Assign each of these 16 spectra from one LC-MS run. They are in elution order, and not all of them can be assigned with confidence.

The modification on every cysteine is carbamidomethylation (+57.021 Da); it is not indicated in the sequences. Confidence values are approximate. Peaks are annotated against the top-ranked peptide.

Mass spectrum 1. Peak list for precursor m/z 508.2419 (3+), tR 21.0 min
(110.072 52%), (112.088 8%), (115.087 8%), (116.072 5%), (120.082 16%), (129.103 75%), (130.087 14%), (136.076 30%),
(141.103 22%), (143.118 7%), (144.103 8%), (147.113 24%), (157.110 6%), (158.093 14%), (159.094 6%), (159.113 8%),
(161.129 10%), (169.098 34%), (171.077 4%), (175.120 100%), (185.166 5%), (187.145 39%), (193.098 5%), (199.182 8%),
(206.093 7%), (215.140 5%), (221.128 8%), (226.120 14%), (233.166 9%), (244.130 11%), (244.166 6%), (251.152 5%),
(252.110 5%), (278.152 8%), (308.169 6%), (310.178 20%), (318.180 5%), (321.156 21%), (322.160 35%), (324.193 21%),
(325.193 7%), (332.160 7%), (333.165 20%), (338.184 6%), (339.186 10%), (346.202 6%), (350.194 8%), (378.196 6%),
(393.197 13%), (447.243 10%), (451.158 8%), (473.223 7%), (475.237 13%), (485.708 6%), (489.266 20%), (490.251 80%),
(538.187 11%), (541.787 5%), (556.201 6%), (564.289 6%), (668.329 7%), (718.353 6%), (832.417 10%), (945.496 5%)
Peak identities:
147.113 → y1 +K
310.178 → y2 +Y
668.329 → y5 +DKN[Deamidated]
556.201 → b5
485.708 → b9++
129.103 → y1-H2O
130.087 → y1-NH3
451.158 → b4-H2O
538.187 → b5-H2O
110.072 → imm(H)
136.076 → imm(Y)
Best hit: ESHDSISVDKN[Deamidated]YK
Chance of being right: 0.80

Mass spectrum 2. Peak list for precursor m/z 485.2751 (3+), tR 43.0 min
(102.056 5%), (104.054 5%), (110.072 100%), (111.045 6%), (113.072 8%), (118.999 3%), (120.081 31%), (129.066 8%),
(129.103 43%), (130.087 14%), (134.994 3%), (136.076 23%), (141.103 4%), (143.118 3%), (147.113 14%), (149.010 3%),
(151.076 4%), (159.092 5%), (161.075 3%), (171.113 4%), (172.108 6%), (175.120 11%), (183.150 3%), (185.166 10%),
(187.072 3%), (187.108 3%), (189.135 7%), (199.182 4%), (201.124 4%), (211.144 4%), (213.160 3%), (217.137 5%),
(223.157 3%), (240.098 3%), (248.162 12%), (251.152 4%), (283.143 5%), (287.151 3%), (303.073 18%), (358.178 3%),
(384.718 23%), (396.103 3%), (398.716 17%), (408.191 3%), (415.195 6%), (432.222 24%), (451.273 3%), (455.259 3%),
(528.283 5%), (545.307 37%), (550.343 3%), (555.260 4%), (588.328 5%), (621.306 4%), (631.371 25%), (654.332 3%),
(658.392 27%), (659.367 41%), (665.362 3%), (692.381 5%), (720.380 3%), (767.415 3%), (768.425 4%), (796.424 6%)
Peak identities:
189.135 → y1 +R[Methyl]
432.222 → y4 +GGE
545.307 → y5 +L
658.392 → y6 +L
588.328 → b6
659.367 → b7 +A
796.424 → b8 +H
398.716 → b8++
455.259 → b9++ +L
172.108 → y1-NH3
415.195 → y4-NH3
528.283 → y5-NH3
287.151 → b2-NH3
631.371 → a7
768.425 → a8
129.066 → int GA
143.118 → int LG-CO
171.113 → int LG
187.072 → int GE
223.157 → int HL-CO
251.152 → int HL
102.056 → imm(E)
110.072 → imm(H)
120.081 → imm(F)
Best hit: FRVGAGAHLLGGER[Methyl]
Chance of being right: 0.20
Other candidates: FRVGAGAHLLGGE[Methyl]R, probability 0.20

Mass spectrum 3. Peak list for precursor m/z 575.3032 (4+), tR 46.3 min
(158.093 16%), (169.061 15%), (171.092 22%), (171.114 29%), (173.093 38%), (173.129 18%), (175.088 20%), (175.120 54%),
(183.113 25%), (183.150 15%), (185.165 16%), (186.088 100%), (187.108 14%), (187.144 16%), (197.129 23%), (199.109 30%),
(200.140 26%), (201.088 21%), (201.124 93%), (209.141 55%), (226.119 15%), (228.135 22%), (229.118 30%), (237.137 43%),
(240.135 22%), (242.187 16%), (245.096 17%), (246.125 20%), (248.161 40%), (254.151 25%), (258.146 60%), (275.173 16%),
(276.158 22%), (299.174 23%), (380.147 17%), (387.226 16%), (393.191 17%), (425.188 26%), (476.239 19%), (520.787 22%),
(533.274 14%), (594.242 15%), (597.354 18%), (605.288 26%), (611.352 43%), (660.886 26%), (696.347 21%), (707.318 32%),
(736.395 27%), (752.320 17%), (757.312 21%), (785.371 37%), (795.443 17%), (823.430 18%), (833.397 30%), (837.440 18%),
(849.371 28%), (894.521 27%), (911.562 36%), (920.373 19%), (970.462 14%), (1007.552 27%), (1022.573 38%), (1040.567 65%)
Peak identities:
276.158 → y2 +EK
476.239 → y4 +AE
605.288 → y5 +E
752.320 → y6 +M[Oxidation]
849.371 → y7 +P
425.188 → y7++
186.088 → b2 +AN
299.174 → b3 +I
611.352 → b11++
660.886 → b12++ +V
258.146 → y2-H2O
785.371 → y7-CH4SO
393.191 → y7-CH4SO++
169.061 → b2-NH3
254.151 → b5-NH3++
158.093 → a2
Best hit: ANIKPLDDRVVVQPM[Oxidation]EAEEK with an M+1 precursor
Chance of being right: 0.90
Formula: C98H165N27O34S
Theoretical neutral mass: 2296.1733 Da
Share of listed intensity explained: 28%
Cleavages seen: 9 of 19
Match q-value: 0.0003

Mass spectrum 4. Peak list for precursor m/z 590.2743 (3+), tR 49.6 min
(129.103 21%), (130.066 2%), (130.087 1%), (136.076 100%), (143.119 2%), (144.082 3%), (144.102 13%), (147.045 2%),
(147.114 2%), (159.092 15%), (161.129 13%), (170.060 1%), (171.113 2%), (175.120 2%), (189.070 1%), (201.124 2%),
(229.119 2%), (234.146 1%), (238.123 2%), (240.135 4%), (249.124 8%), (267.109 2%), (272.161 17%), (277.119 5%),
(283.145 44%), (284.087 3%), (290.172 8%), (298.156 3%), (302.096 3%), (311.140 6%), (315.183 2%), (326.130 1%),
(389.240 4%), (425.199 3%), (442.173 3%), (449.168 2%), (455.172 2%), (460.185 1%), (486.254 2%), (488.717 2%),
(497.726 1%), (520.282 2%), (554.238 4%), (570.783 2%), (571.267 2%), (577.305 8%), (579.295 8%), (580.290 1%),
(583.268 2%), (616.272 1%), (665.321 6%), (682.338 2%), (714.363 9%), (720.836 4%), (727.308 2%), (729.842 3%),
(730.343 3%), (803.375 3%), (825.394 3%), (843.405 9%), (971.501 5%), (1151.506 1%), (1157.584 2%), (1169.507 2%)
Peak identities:
147.114 → y1 +K
290.172 → y2 +E[Methyl]
389.240 → y3 +V
520.282 → y4 +M
577.305 → y5 +G
714.363 → y6 +H
843.405 → y7 +E
971.501 → y8 +K
486.254 → y8++
1157.584 → y9 +W
579.295 → y9++
665.321 → y11++ +GD
729.842 → y12++ +E
803.375 → y13++ +F
311.140 → b2 +YF
129.103 → y1-H2O
130.087 → y1-NH3
272.161 → y2-H2O
825.394 → y7-H2O
570.783 → y9-NH3++
720.836 → y12-H2O++
283.145 → a2
189.070 → int GM
249.124 → int FE-CO
267.109 → int EH
277.119 → int FE
315.183 → int WK
326.130 → int HGM
425.199 → int HGMV
449.168 → int FEGD
455.172 → int EHGM
136.076 → imm(Y)
159.092 → imm(W)
730.343 → y12++ iso1
Best hit: YFEGDWKEHGMVE[Methyl]K
Chance of being right: 0.85
Other candidates: YFEGDWKEHGMVEK[Methyl], probability 0.05
Formula: C81H113N19O24S
Theoretical neutral mass: 1767.7927 Da
Share of listed intensity explained: 79%
Cleavages seen: 12 of 13
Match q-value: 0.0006

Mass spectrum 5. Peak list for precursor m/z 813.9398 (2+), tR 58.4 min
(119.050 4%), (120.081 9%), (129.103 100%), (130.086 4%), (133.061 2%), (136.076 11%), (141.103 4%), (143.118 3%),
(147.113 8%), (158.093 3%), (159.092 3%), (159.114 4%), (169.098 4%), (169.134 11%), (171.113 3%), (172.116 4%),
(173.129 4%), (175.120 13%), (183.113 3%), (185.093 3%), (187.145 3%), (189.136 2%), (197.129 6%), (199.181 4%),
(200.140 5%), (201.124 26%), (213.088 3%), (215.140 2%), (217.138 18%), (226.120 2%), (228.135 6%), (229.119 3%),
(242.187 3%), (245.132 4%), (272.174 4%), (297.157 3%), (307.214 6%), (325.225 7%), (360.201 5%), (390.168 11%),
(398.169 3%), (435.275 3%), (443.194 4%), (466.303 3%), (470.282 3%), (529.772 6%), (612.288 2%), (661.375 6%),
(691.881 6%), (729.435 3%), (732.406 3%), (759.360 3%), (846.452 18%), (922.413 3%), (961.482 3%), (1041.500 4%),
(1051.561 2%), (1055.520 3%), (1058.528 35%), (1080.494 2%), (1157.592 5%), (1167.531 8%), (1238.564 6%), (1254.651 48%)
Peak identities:
175.120 → y1 +R
661.375 → y5
732.406 → y6 +A
846.452 → y7 +N
961.482 → y8 +D
1058.528 → y9 +P
529.772 → y9++
1157.592 → y10 +V
1254.651 → y11 +P
691.881 → y12++ +K
245.132 → b2 +MI
470.282 → b4 +KP
158.093 → y1-NH3
1041.500 → y9-NH3
217.138 → a2
325.225 → int KPV
398.169 → int PDNA
120.081 → imm(F)
Best hit: MIKPVPDNAPE[Methyl]FVR
Chance of being right: 0.60
Other candidates: MIKPVPDNAPEFVR[Methyl], probability 0.15

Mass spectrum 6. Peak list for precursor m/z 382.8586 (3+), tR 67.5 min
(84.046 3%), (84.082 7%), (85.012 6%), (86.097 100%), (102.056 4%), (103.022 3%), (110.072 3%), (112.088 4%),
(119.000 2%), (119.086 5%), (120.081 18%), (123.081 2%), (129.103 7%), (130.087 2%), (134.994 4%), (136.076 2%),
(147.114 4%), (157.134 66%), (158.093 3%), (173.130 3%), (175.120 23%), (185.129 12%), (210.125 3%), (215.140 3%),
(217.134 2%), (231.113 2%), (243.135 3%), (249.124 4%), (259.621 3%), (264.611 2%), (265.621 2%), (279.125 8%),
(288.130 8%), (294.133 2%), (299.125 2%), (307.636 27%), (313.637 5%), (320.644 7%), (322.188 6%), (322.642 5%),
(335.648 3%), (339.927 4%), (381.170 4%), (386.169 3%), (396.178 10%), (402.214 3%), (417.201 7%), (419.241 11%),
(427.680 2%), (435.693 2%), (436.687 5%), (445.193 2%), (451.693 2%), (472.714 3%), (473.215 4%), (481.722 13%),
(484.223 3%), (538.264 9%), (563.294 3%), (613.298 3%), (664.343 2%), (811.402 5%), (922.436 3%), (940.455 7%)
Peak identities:
175.120 → y1 +R
322.188 → y2 +F
419.241 → y3 +P
210.125 → y3++
563.294 → y5 +GS
664.343 → y6 +T
481.722 → y8++ +E[Cation:Na]F
538.264 → y9++ +L
185.129 → b2 +AL
158.093 → y1-NH3
402.214 → y3-NH3
472.714 → y8-H2O++
157.134 → a2
231.113 → int FT-H2O
249.124 → int FT
86.097 → imm(L/I)
112.088 → imm(R-NH3)
120.081 → imm(F)
473.215 → y8-H2O++ iso1
Best hit: ALEFTGSPFR, carrying a sodium ion in place of a proton (+21.982 Da) at an undetermined site
Chance of being right: 0.90

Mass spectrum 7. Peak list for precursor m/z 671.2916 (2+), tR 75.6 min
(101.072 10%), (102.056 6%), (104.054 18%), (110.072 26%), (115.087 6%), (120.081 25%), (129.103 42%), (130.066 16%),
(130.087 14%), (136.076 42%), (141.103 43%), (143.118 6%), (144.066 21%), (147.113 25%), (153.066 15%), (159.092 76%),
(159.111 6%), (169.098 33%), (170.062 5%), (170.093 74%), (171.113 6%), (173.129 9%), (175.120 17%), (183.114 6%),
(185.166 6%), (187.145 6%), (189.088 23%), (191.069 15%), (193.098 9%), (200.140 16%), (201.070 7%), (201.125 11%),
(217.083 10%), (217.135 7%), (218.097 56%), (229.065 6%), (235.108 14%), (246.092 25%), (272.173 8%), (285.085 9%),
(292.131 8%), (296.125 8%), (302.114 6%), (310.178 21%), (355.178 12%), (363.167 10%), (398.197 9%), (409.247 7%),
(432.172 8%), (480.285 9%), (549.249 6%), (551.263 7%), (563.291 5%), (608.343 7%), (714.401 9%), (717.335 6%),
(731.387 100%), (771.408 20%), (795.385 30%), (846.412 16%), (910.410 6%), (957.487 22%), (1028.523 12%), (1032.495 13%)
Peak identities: nothing assigned
Best hit: no peptide assigned

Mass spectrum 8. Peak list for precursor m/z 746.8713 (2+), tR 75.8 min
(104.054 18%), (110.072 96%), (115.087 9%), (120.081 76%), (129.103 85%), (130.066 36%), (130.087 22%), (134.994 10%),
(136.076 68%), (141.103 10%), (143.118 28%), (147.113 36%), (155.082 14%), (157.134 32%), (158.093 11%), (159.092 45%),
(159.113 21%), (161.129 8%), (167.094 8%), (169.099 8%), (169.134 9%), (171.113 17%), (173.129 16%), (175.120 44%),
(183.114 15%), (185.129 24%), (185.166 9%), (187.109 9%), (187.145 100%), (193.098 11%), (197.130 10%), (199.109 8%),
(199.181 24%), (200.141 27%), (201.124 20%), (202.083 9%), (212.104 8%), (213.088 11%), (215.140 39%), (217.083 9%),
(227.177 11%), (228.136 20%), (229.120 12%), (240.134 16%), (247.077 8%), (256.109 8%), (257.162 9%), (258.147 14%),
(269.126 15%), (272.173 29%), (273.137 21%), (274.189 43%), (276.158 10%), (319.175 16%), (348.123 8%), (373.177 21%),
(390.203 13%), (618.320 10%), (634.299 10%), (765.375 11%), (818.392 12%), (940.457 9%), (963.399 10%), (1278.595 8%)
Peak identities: nothing assigned
Best hit: not identified

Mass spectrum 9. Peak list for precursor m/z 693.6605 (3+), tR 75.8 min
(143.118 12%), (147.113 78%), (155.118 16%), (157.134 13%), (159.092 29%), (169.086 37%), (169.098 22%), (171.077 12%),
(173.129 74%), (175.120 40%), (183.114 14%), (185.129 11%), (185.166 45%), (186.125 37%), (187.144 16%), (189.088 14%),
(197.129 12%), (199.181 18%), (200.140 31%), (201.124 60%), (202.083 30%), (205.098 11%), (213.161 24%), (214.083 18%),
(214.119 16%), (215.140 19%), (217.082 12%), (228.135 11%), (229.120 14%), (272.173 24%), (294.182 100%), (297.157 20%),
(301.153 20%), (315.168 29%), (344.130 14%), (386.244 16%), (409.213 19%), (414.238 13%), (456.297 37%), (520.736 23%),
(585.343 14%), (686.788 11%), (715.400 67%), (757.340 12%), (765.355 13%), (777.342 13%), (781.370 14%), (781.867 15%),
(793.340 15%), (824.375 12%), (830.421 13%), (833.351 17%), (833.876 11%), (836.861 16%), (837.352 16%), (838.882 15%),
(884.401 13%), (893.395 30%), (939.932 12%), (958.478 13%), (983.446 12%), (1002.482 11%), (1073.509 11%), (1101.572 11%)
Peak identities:
147.113 → y1 +K
294.182 → y2 +F
409.213 → y3 +D
939.932 → y17++
983.446 → y18++ +S
201.124 → b2 +LS
315.168 → b3 +N
414.238 → b4 +V
824.375 → y15-H2O++
183.114 → b2-H2O
297.157 → b3-H2O
173.129 → a2
386.244 → a4
301.153 → int SNV
Best hit: LSNVLSSSVDQSSNTIDFK and a calcium ion in place of two protons (+37.947 Da), position not fixed by the fragments
Chance of being right: 0.40

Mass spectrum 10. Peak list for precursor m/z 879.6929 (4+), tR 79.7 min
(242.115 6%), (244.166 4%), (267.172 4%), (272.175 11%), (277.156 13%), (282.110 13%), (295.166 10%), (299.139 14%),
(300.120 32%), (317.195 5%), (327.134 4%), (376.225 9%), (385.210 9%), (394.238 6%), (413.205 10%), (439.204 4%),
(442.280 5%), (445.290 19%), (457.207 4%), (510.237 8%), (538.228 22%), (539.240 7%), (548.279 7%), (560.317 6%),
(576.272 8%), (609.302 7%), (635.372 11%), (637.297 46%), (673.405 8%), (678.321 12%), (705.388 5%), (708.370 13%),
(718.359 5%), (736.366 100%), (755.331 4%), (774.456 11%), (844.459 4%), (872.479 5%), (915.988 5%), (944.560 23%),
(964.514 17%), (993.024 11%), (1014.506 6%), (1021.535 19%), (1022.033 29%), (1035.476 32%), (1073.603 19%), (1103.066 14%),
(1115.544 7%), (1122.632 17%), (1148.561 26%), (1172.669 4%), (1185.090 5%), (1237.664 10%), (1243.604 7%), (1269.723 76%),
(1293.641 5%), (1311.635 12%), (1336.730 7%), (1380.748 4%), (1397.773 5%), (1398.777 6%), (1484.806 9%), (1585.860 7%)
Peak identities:
317.195 → y2 +QR[Methyl]
445.290 → y3 +K
560.317 → y4 +D
673.405 → y5 +L
774.456 → y6 +T
944.560 → y8 +GL
1073.603 → y9 +E
1172.669 → y10 +V
1269.723 → y11 +P
1397.773 → y12 +Q
1484.806 → y13 +S
1585.860 → y14 +T
915.988 → y17++ +SGT
964.514 → y18++ +P
993.024 → y19++ +G
1021.535 → y20++ +G
1103.066 → y21++ +Y
538.228 → b5
637.297 → b6 +V
736.366 → b7 +V
1035.476 → b10 +PSD
1148.561 → b11 +I
1311.635 → b12 +Y
1380.748 → y12-NH3
718.359 → b7-H2O
510.237 → a5
609.302 → a6
708.370 → a7
242.115 → int GPS
277.156 → int IY
282.110 → int PSD-H2O
299.139 → int YY-CO
300.120 → int PSD
327.134 → int YY
413.205 → int PSDI
576.272 → int PSDIY
1022.033 → y20++ iso1
1398.777 → y12 iso1
Best hit: HGEDVVVPSDIYYGGPSGTTSQPVEGLTLDKQR[Methyl]
Chance of being right: 0.75
Other candidates: HGEDVVVPSDIYYGGPSGTTSQPVEGLTLDK[Methyl]QR, probability 0.10

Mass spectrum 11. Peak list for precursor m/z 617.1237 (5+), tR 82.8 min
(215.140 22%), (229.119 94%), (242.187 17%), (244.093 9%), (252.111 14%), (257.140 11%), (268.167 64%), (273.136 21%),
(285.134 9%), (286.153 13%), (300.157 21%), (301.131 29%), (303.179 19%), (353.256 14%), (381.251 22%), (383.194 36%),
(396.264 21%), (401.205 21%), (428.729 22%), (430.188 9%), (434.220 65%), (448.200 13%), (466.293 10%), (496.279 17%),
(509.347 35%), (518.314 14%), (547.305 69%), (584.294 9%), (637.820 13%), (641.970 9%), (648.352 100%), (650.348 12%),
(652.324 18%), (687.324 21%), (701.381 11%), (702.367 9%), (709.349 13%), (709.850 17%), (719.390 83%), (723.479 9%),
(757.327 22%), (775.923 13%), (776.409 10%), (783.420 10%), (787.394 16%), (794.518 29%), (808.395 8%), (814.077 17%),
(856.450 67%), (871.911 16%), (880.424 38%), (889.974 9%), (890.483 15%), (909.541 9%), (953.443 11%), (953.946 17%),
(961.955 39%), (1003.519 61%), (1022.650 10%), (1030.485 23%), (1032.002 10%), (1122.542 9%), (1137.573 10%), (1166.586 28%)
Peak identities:
303.179 → y2 +NR[Methyl]
434.220 → y3 +M
547.305 → y4 +L
648.352 → y5 +T
719.390 → y6 +A
856.450 → y7 +H
428.729 → y7++
286.153 → y7+++
1003.519 → y8 +F
1166.586 → y9 +Y
652.324 → y10++ +H
709.349 → y11++ +N
787.394 → y13++ +GV
880.424 → y15++ +GE
961.955 → y16++ +Y
1030.485 → y17++ +H
687.324 → y17+++
1122.542 → y19++ +AI
814.077 → y21+++ +PV
229.119 → b2 +DI
300.157 → b3 +A
401.205 → b4 +T
909.541 → b9
783.420 → b15++
889.974 → b17++ +VN
701.381 → y6-H2O
702.367 → y6-NH3
871.911 → y15-NH3++
953.443 → y16-NH3++
383.194 → b4-H2O
496.279 → b5-H2O
215.140 → int TI
242.187 → int IK
244.093 → int GEG
252.111 → int NH
257.140 → int FH-CO
268.167 → int PVA
273.136 → int HY-CO
285.134 → int FH
301.131 → int HY
381.251 → int PVAI
396.264 → int KPVA
448.200 → int HYF
518.314 → int PVAIH
709.850 → y11++ iso1
890.483 → b17++ iso1
953.946 → y16-NH3++ iso1
Best hit: DIATIKPVAIHYGEGVNHYFHATLMNR[Methyl]
Chance of being right: 0.90
Formula: C140H213N39O38S
Theoretical neutral mass: 3080.5654 Da
Share of listed intensity explained: 85%
Cleavages seen: 21 of 26
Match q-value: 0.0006

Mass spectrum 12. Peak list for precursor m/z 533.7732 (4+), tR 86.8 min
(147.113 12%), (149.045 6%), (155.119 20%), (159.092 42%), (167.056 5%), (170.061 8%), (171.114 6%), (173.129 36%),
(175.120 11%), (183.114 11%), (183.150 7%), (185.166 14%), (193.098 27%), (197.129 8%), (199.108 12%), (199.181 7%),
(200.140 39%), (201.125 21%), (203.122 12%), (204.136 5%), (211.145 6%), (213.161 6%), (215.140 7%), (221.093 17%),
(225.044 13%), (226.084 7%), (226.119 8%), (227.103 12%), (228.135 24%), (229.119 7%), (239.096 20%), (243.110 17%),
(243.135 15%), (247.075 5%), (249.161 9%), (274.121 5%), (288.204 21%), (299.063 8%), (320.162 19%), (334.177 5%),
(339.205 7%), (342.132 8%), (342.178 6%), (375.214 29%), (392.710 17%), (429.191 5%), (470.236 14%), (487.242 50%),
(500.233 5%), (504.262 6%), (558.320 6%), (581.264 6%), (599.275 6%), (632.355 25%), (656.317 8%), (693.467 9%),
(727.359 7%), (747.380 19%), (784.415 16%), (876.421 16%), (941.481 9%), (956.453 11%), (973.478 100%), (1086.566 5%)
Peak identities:
375.214 → y2 +WR[Methyl]
504.262 → y3 +E
632.355 → y4 +K
747.380 → y5 +D
876.421 → y6 +E
973.478 → y7 +P
487.242 → y7++
1086.566 → y8 +I
228.135 → b2 +NI
342.178 → b3 +N
470.236 → b4 +Q
656.317 → b5 +W
727.359 → b6 +A
956.453 → y7-NH3
200.140 → a2
171.114 → int AV
183.150 → int IP-CO
193.098 → int GY-CO
199.108 → int PE-CO
211.145 → int IP
221.093 → int GY
227.103 → int PE
243.110 → int NQ
320.162 → int VGY
334.177 → int GYI
342.132 → int PED
429.191 → int NQW
159.092 → imm(W)
Best hit: NINQWAVGYIPEDKEWR[Methyl]
Chance of being right: 0.55
Other candidates: NINQWAVGYIPEDKE[Methyl]WR, probability 0.30

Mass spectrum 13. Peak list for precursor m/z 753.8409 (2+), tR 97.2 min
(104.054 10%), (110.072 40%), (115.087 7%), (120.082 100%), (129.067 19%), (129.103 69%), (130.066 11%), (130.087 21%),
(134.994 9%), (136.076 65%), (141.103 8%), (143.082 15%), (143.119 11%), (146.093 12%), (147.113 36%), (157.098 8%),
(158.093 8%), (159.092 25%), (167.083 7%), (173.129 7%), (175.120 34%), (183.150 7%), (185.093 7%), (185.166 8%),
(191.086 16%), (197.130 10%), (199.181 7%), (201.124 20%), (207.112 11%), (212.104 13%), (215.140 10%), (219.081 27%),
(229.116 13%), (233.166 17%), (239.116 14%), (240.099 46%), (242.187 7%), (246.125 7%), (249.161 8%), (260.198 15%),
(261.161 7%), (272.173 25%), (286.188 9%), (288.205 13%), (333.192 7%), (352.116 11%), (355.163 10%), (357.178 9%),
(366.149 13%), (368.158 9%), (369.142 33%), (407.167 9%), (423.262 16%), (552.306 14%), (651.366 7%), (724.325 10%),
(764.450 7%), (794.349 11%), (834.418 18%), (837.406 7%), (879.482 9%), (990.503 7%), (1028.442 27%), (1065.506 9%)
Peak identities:
175.120 → y1 +R
794.349 → y6
1028.442 → y8 +SF
219.081 → b2 +SM
366.149 → b3 +F
158.093 → y1-NH3
191.086 → a2
104.054 → imm(M)
120.082 → imm(F)
Best hit: SMFISFFENS[Formyl]NR
Chance of being right: 0.35

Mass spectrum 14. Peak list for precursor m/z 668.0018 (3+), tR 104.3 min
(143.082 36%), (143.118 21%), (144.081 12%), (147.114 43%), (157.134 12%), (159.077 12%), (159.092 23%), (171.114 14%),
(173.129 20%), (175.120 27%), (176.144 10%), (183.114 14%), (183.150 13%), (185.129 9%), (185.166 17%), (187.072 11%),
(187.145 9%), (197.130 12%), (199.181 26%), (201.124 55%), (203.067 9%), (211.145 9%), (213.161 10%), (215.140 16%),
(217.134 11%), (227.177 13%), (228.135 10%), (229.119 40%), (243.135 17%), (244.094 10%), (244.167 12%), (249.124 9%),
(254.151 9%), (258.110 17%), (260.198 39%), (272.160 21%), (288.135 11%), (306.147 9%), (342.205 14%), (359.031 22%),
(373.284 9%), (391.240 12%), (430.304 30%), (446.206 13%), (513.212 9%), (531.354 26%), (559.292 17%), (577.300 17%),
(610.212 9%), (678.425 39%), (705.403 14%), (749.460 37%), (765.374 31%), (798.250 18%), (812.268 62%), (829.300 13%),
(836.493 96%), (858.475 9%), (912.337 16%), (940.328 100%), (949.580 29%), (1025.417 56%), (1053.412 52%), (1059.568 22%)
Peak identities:
147.114 → y1 +K
260.198 → y2 +L
373.284 → y3 +L
187.145 → y3++
430.304 → y4 +G
531.354 → y5 +T
678.425 → y6 +F
749.460 → y7 +A
836.493 → y8 +S
949.580 → y9 +L
143.082 → b2 +AA
258.110 → b3 +D
610.212 → b6 +SQD[Cation:Na]
812.268 → b8 +SD
940.328 → b9 +Q
1053.412 → b10 +L
912.337 → a9
1025.417 → a10
143.118 → int GL-CO
159.077 → int SA
171.114 → int GL
173.129 → int LS-CO
183.114 → int LS-H2O
187.072 → int AD
199.181 → int LL-CO
201.124 → int LS
203.067 → int DS
227.177 → int LL
244.094 → int DQ
249.124 → int FT
254.151 → int LSA-H2O
272.160 → int LSA
288.135 → int SAF-H2O
306.147 → int SAF
Best hit: AADSQDSDQLLSAFTGLLK plus a sodium ion in place of a proton (+21.982 Da), site not determined
Chance of being right: 0.90

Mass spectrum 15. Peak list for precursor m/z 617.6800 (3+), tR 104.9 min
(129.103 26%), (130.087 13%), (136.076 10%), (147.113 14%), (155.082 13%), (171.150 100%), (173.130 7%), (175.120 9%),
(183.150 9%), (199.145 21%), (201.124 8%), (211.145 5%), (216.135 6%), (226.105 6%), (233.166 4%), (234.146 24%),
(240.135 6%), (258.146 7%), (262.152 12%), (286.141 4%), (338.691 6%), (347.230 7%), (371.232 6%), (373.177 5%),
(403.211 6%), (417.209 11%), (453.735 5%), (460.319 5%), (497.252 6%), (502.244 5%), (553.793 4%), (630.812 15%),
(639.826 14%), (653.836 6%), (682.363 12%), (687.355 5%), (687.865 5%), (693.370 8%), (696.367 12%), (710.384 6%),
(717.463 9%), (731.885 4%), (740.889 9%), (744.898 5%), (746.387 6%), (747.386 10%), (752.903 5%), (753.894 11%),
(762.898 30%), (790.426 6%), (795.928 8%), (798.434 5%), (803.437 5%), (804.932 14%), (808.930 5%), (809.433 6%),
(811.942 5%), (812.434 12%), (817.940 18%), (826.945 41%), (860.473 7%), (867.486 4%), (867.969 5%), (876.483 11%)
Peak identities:
147.113 → y1 +K
234.146 → y2 +S
347.230 → y3 +L
460.319 → y4 +L
693.370 → y13++
798.434 → y15++ +PL
826.945 → y16++ +G
876.483 → y17++ +V
199.145 → b2 +VV
129.103 → y1-H2O
130.087 → y1-NH3
216.135 → y2-H2O
817.940 → y16-H2O++
867.969 → y17-NH3++
171.150 → a2
155.082 → int GP
173.130 → int LS-CO
183.150 → int PL-CO
201.124 → int LS
211.145 → int PL
240.135 → int SIG-H2O
258.146 → int SIG
371.232 → int IGSL
Best hit: VVGPLSIETSIGSLLLSK and a calcium ion in place of two protons (+37.947 Da), position not fixed by the fragments
Chance of being right: 0.90

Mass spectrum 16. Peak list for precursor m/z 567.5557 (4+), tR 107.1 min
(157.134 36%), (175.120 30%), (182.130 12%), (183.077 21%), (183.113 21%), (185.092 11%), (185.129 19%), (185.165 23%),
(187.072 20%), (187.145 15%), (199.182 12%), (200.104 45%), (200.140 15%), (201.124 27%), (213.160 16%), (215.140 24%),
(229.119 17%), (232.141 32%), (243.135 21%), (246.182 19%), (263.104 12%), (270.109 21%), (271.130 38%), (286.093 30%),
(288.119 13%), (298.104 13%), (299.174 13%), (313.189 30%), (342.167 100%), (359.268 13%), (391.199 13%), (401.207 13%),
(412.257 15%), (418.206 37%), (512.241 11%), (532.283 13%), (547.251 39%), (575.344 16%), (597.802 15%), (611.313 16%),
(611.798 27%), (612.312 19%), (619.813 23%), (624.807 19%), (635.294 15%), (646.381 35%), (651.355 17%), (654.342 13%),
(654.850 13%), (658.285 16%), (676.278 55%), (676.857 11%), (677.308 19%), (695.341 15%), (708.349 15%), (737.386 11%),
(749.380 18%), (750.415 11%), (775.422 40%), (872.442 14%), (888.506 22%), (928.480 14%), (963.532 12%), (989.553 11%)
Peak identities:
246.182 → y2 +VK
359.268 → y3 +L
575.344 → y5 +SE
646.381 → y6 +A
775.422 → y7 +E
888.506 → y8 +L
928.480 → y17++
185.129 → b2 +IA
313.189 → b3 +Q
412.257 → b4 +V
157.134 → a2
Best hit: IAQVLDIVSGMTLLEASELVK and a potassium ion in place of a proton (+37.956 Da), position not fixed by the fragments
Chance of being right: 0.40

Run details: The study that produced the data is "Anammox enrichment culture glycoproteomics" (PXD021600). The study's record names Candidatus Kuenenia stuttgartensis and Candidatus Brocadia sapporoensis. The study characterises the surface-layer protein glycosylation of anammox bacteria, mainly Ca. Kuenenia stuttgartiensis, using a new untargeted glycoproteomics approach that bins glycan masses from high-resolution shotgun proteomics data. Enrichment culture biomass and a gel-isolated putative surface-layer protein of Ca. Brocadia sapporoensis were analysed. Bead-beating lysis, TCA precipitation, reduction/alkylation, trypsin digestion, HLB desalting, optional ZIC glycopeptide enrichment or in-gel digestion; nanoLC C18 on Q Exactive Plus, DDA top10 (MS2 17K or 140K resolution). Sample conditions: material: enrichment culture biomass. Digestion: trypsin. Fragmentation | HCD.